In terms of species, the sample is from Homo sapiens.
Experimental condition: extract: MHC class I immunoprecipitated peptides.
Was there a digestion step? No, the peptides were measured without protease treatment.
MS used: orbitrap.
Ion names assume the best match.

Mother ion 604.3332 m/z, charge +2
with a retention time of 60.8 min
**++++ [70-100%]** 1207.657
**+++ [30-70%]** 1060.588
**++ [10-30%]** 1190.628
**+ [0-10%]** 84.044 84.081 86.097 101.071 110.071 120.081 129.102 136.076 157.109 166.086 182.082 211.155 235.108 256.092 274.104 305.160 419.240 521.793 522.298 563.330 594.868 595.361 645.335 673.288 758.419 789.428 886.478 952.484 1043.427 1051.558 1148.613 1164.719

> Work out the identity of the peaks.
y_1+ +F (166.086), y_4+ +LQR (563.330), y_6+ +PE (789.428), y_7+ +Y (952.484), y_8+ +V (1051.558), b_3+ +RVY (419.240), b_5+ +PE (645.335), b_6+ +L (758.419), b_7+ +Q (886.478), b_8++ +R (521.793), y_2-NH3+ (305.160), precursor+ (1207.657), imm(E-H2O) (84.044), imm(L/I) (86.097), imm(Q) (101.071), imm(F) (120.081), imm(Y) (136.076)

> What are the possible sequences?
RVYPELQRF
Estimated confidence: firm, 99%
Not ruled out: none

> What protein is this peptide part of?
Focadhesin (FOCAD, Q5VW36), residues 556 to 564.